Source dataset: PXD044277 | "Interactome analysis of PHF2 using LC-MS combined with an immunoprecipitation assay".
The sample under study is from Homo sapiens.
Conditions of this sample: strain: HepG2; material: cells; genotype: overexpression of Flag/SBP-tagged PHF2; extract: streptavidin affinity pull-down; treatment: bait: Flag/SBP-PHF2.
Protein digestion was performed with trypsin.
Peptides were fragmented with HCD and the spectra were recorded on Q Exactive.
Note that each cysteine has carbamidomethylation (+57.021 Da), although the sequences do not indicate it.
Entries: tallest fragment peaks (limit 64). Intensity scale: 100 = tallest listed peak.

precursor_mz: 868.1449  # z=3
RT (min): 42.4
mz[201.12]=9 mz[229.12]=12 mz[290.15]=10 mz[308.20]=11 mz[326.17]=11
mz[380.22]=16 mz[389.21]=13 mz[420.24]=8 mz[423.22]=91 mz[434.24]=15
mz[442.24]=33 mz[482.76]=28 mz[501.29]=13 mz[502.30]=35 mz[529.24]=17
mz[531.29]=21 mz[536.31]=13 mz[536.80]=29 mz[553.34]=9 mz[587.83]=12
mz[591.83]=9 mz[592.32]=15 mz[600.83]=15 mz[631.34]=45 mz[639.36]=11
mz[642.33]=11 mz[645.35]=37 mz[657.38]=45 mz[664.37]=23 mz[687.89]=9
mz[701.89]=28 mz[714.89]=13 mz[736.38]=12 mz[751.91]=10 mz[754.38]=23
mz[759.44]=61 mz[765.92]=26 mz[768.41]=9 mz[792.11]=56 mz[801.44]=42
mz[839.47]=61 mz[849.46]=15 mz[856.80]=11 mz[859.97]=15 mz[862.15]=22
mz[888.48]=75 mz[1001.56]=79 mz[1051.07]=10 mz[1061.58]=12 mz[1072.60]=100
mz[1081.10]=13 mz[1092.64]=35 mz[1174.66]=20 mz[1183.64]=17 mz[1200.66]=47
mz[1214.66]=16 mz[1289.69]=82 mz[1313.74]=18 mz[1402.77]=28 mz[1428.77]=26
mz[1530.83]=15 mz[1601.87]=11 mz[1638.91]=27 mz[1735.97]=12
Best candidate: VEGRPGASLPPLDLQALEKELVDR (confident, 99%)
Mods: none
Calculated mass: 2601.4126 Da
Mass error: +0.1 ppm
Intensity explained: 88%
Cleavages seen: 18 of 23
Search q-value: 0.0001
Source protein: Pyruvate carboxylase, mitochondrial (PC, P11498)
Residues: 974-997
Residues whose order the peaks leave open: V1-E2, G3-R4, P5-S8
Labelled peaks:
mz[201.12]=9[a2] mz[229.12]=12[b2] mz[290.15]=10[y2] mz[308.20]=11[internal-LPP] mz[326.17]=11[internal-PLD]
mz[380.22]=16[y6^2] mz[389.21]=13[y3] mz[420.24]=8[?] mz[423.22]=91[internal-PPLD] mz[434.24]=15[b9^2]
mz[442.24]=33[b4] mz[482.76]=28[b10^2] mz[501.29]=13[?] mz[502.30]=35[y4] mz[529.24]=17[?]
mz[531.29]=21[b11^2] mz[536.31]=13[internal-PPLDL] mz[536.80]=29[y9^2] mz[553.34]=9[?] mz[587.83]=12[b12^2]
mz[591.83]=9[y10-H2O^2] mz[592.32]=15[y10-NH3^2] mz[600.83]=15[y10^2] mz[631.34]=45[y5] mz[639.36]=11[?]
mz[642.33]=11[?] mz[645.35]=37[b13^2] mz[657.38]=45[y11^2] mz[664.37]=23[internal-PPLDLQ] mz[687.89]=9[?]
mz[701.89]=28[b14^2] mz[714.89]=13[y12^2] mz[736.38]=12[b8-H2O] mz[751.91]=10[?] mz[754.38]=23[b8]
mz[759.44]=61[y6] mz[765.92]=26[b15^2] mz[768.41]=9[?] mz[792.11]=56[y22^3] mz[801.44]=42[b16^2]
mz[839.47]=61[?] mz[849.46]=15[b9-H2O] mz[856.80]=11[?] mz[859.97]=15[y15-NH3^2] mz[862.15]=22[p-H2O^3]
mz[888.48]=75[y7] mz[1001.56]=79[y8] mz[1051.07]=10[b20^2] mz[1061.58]=12[b11] mz[1072.60]=100[y9]
mz[1081.10]=13[y20^2] mz[1092.64]=35[?] mz[1174.66]=20[b12] mz[1183.64]=17[y10-NH3] mz[1200.66]=47[y10]
mz[1214.66]=16[b23^2] mz[1289.69]=82[b13] mz[1313.74]=18[y11] mz[1402.77]=28[b14] mz[1428.77]=26[y12]
mz[1530.83]=15[b15] mz[1601.87]=11[b16] mz[1638.91]=27[y14] mz[1735.97]=12[y15]